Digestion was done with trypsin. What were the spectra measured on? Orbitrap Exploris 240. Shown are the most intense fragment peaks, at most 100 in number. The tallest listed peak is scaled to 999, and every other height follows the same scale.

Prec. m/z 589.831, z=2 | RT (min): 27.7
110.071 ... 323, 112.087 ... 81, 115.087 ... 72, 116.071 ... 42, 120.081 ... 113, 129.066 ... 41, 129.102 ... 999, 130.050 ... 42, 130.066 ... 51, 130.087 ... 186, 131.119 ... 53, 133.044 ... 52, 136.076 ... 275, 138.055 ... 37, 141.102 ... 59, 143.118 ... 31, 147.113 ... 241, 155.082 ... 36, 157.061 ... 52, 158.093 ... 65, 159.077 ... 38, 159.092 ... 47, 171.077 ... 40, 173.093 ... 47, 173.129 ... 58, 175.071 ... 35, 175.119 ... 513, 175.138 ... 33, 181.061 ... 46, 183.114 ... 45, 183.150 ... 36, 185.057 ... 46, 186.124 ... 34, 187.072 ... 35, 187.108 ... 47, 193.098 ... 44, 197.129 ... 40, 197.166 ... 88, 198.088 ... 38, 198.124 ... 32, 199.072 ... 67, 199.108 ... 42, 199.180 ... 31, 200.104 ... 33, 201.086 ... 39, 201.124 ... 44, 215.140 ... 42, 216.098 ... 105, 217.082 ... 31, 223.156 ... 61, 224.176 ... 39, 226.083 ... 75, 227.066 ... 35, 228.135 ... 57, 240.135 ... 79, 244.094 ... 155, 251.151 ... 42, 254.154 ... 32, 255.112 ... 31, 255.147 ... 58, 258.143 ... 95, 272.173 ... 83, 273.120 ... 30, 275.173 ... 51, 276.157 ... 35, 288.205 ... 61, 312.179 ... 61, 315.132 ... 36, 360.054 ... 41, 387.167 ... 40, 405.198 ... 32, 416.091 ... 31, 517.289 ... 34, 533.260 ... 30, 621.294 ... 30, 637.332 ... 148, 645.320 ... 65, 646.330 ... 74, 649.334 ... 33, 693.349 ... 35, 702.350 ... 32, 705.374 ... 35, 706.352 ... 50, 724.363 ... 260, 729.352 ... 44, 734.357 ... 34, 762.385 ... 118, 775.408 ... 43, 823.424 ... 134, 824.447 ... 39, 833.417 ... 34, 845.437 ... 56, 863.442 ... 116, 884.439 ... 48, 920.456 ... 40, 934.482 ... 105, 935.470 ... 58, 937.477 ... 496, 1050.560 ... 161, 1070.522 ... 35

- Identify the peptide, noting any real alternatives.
  KINVSPTTYR
Confidence: almost certain, 99%

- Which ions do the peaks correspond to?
  112.087 [immonium R-NH3], 136.076 [immonium Y], 158.093 [y1-NH3], 175.119 [y1], 224.176 [b2-H2O], 637.332 [y5], 706.352 [y6-H2O], 724.363 [y6], 824.447 [b8-NH3], 920.456 [y8-NH3], 937.477 [y8], 1050.560 [y9]

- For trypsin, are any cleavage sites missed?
  Yes: after K1 (1 in all).

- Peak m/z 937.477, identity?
  Ion: y8. m/z: 937.477. Corresponds to the last 8 residues (NVSPTTYR), charge 1+.